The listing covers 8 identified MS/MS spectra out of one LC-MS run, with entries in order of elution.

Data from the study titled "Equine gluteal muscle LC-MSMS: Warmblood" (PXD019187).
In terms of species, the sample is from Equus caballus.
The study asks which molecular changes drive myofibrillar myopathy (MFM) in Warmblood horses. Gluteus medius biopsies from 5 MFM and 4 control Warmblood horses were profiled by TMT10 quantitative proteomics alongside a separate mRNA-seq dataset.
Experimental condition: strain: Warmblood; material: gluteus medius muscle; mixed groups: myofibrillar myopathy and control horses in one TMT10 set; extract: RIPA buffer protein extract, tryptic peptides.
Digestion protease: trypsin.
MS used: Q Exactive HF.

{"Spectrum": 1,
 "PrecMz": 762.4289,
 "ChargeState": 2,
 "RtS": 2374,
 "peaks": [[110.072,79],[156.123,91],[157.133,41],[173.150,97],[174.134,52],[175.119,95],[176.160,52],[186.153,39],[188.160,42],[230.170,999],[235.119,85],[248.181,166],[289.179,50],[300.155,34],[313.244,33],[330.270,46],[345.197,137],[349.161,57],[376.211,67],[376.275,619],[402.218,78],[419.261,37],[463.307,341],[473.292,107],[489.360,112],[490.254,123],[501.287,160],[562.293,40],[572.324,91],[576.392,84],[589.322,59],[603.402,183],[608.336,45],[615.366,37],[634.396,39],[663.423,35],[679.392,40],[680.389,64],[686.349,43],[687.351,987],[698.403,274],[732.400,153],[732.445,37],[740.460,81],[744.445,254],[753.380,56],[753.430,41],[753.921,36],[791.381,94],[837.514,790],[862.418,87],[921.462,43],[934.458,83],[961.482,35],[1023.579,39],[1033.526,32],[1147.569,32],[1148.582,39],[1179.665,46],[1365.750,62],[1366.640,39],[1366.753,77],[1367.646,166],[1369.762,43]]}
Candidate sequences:
- (tmt)-DGVADPHNLK(tmt) 99%
Peak assignments: 376.275 y1, 489.360 y2, 603.402 y3, 740.460 y4, 837.514 y5, 419.261 y5++, 1023.579 y7, 1179.665 y9, 345.197 b1, 402.218 b2, 501.287 b3, 572.324 b4, 687.351 b5, 921.462 b7, 1148.582 b9, 473.292 a3, 753.430 prec-H2O++, 753.921 prec-NH3++, 235.119 int PH, 349.161 int PHN, 110.072 immonium H, 230.170 tag ion

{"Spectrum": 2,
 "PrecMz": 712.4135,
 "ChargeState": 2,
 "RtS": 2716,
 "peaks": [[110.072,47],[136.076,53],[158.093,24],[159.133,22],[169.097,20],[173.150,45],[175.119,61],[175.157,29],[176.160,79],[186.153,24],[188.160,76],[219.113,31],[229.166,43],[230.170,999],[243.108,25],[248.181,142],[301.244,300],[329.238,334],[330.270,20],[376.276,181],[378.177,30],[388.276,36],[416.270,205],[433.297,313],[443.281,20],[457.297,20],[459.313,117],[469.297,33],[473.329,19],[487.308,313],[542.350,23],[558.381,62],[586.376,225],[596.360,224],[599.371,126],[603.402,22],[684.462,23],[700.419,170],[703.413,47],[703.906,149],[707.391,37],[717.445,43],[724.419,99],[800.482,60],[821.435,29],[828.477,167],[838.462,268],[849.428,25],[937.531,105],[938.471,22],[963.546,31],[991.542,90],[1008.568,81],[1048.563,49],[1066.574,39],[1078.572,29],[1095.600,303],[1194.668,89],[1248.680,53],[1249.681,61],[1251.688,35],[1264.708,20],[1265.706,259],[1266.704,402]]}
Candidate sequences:
- (tmt)-VSAVNQYGK(tmt) 99%
Peak assignments: 376.276 y1, 433.297 y2, 596.360 y3, 724.419 y4, 838.462 y5, 937.531 y6, 1008.568 y7, 1095.600 y8, 329.238 b1, 416.270 b2, 487.308 b3, 586.376 b4, 700.419 b5, 828.477 b6, 991.542 b7, 1048.563 b8, 707.391 y4-NH3, 821.435 y5-NH3, 1078.572 y8-NH3, 469.297 b3-H2O, 301.244 a1, 388.276 a2, 459.313 a3, 558.381 a4, 800.482 a6, 963.546 a7, 703.413 prec-H2O++, 703.906 prec-NH3++, 243.108 int NQ, 136.076 immonium Y, 230.170 tag ion

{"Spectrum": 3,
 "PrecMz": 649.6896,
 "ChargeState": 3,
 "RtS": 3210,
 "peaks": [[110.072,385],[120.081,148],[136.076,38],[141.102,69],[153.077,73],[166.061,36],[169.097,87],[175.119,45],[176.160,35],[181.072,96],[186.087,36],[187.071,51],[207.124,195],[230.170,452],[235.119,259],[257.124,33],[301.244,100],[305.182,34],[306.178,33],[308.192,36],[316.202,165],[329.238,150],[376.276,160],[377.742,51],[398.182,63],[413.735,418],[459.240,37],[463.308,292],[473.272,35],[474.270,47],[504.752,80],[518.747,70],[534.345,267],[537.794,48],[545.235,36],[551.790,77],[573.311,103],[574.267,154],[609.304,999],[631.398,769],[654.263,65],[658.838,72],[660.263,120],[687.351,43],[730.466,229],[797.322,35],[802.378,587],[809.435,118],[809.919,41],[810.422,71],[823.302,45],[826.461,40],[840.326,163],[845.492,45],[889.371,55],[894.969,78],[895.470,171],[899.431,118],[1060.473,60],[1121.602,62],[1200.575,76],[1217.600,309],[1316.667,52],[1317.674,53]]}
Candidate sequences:
- (tmt)-VPREDFEDVPASK(tmt) 99%
Peak assignments: 376.276 y1, 463.308 y2, 534.345 y3, 631.398 y4, 316.202 y4++, 730.466 y5, 845.492 y6, 1121.602 y8, 809.919 y12++, 329.238 b1, 826.461 b5, 413.735 b5++, 551.790 b7++, 1217.600 b8, 609.304 b8++, 1316.667 b9, 658.838 b9++, 809.435 b5-NH3, 1200.575 b8-NH3, 301.244 a1, 141.102 int PA-CO, 169.097 int PA, 120.081 immonium F, 230.170 tag ion, 810.422 y12++ M+1, 1317.674 b9 M+1

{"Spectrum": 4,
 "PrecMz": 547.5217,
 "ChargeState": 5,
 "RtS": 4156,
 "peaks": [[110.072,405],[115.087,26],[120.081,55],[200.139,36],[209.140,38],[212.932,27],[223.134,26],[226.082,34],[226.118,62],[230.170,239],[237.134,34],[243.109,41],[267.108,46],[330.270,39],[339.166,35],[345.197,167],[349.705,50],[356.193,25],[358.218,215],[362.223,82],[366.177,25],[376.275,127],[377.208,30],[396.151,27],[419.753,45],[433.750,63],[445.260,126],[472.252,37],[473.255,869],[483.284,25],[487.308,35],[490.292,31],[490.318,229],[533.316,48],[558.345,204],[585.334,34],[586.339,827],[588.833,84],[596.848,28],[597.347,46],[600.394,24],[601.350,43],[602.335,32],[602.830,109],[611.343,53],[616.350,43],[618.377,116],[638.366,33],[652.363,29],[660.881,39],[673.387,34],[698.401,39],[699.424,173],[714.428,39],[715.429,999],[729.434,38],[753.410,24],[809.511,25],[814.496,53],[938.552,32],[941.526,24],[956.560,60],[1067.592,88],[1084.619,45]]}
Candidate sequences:
- (tmt)-DQLIQNLLK(tmt)EEHVPQNK(tmt) 99%
Peak assignments: 376.275 y1, 490.318 y2, 618.377 y3, 715.429 y4, 358.218 y4++, 814.496 y5, 345.197 b1, 473.255 b2, 586.339 b3, 699.424 b4, 941.526 b6, 601.350 y3-NH3, 698.401 y4-NH3, 349.705 y4-NH3++, 445.260 a2, 558.345 a3, 209.140 int HV-CO, 226.118 int PQ, 237.134 int HV, 243.109 int QN, 267.108 int EH, 356.193 int IQN, 366.177 int EHV, 396.151 int EEH, 487.308 int K(tmt)E, 600.394 int LK(tmt)E, 616.350 int K(tmt)EE, 729.434 int LK(tmt)EE, 753.410 int K(tmt)EEH, 110.072 immonium H, 230.170 tag ion

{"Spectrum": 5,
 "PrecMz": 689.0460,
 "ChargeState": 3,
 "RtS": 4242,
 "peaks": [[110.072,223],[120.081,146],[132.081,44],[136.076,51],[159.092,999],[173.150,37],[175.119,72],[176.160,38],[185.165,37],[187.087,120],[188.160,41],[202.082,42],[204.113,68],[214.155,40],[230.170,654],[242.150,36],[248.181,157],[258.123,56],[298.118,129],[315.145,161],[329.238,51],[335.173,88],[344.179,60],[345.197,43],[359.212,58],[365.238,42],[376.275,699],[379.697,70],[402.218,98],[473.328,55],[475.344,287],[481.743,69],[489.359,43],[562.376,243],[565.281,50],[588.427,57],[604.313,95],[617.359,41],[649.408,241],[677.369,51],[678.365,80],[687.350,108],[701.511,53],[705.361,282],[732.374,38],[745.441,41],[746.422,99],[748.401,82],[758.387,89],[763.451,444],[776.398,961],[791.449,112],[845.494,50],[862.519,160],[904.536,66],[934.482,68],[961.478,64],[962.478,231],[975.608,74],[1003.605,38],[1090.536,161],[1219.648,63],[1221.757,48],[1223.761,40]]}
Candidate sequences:
- (tmt)-ESGTTAWQLVNSSVK(tmt) 99%
Peak assignments: 376.275 y1, 475.344 y2, 562.376 y3, 649.408 y4, 763.451 y5, 862.519 y6, 975.608 y7, 359.212 b1, 604.313 b4, 705.361 b5, 776.398 b6, 962.478 b7, 1090.536 b8, 745.441 y5-H2O, 746.422 y5-NH3, 845.494 y6-NH3, 687.350 b5-H2O, 758.387 b6-H2O, 677.369 a5, 748.401 a6, 934.482 a7, 202.082 int NS, 214.155 int QL-CO, 242.150 int QL, 258.123 int AW, 315.145 int WQ, 159.092 immonium W, 230.170 tag ion
Apparently also in the isolation window: (tmt)-GDYILIVK(tmt) [z=2] - 402.218 b2, 565.281 b3, 588.427 y3, 678.365 b4, 701.511 y4, 791.449 b5, 904.536 b6, 1003.605 b7

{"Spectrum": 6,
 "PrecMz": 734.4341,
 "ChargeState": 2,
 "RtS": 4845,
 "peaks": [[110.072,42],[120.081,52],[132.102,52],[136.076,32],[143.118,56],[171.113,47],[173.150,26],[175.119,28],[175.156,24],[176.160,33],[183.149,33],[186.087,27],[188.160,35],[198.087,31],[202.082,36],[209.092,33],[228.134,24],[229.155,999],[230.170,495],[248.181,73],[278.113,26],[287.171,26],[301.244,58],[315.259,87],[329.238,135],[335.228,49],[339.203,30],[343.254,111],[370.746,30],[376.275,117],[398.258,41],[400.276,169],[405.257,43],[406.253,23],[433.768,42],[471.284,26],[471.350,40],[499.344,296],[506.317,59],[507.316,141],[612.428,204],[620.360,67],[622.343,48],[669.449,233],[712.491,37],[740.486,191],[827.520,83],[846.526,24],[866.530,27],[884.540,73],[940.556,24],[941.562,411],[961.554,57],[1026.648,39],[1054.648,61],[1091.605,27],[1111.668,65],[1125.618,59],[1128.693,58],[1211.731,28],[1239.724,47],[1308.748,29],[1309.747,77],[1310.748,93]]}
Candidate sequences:
- (tmt)-IYNILDMK(tmt) 90%
Peak assignments: 376.275 y1, 507.316 y2, 622.343 y3, 1125.618 y7, 343.254 b1, 506.317 b2, 620.360 b3, 846.526 b5, 961.554 b6, 315.259 a1, 136.076 immonium Y, 230.170 tag ion

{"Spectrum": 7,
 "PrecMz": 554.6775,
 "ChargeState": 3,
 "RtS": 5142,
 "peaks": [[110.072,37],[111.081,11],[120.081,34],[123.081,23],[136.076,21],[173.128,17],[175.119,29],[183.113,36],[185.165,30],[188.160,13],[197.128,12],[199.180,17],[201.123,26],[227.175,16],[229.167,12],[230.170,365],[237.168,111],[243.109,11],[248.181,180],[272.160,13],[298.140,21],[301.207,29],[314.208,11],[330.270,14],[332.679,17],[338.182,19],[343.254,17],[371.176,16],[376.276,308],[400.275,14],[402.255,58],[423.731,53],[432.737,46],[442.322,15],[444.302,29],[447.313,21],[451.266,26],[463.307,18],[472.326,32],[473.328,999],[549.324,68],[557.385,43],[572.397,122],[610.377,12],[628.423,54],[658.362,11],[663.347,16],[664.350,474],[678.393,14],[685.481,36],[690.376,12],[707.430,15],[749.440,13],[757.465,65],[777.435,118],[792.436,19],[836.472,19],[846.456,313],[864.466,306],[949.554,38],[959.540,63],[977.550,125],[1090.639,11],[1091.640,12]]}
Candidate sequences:
- (tmt)-ATFDISLIVPK(tmt) 99%
Peak assignments: 376.276 y1, 473.328 y2, 237.168 y2++, 572.397 y3, 685.481 y4, 301.207 b1, 402.255 b2, 549.324 b3, 664.350 b4, 777.435 b5, 864.466 b6, 977.550 b7, 1090.639 b8, 846.456 b6-H2O, 959.540 b7-H2O, 749.440 a5, 836.472 a6, 949.554 a7, 173.128 int IS-CO, 183.113 int IS-H2O, 197.128 int VP, 199.180 int LI-CO, 201.123 int IS, 227.175 int LI, 314.208 int ISL, 120.081 immonium F, 230.170 tag ion, 1091.640 b8 M+1
Apparently also in the isolation window: (tmt)-LTLAELNQVLYR [z=3] - 175.119 y1, 338.182 y2, 444.302 b2, 451.266 y3, 557.385 b3, 628.423 b4, 678.393 y5, 757.465 b5, 792.436 y6

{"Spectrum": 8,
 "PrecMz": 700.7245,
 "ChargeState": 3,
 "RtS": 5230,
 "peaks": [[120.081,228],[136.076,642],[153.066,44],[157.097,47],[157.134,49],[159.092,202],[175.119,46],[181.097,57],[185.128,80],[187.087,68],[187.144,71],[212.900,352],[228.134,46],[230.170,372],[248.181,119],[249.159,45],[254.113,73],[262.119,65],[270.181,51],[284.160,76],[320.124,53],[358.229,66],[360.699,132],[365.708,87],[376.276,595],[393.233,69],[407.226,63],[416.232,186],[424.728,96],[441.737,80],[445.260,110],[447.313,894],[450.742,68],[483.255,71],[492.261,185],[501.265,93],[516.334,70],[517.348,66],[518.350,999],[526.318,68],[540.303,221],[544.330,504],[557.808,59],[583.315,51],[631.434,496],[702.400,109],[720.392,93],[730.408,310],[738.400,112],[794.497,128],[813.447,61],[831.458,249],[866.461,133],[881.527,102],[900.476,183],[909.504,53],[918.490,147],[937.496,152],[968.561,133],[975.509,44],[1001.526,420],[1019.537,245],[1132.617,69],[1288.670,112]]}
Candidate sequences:
- (tmt)-QSVWTSTISSYLAAK(tmt) 99%
Peak assignments: 376.276 y1, 447.313 y2, 518.350 y3, 631.434 y4, 794.497 y5, 881.527 y6, 968.561 y7, 358.229 b1, 445.260 b2, 544.330 b3, 730.408 b4, 831.458 b5, 918.490 b6, 1019.537 b7, 1132.617 b8, 526.318 b3-H2O, 813.447 b5-H2O, 900.476 b6-H2O, 1001.526 b7-H2O, 1288.670 b10-H2O, 516.334 a3, 157.134 int LA-CO, 185.128 int LA, 136.076 immonium Y, 159.092 immonium W, 230.170 tag ion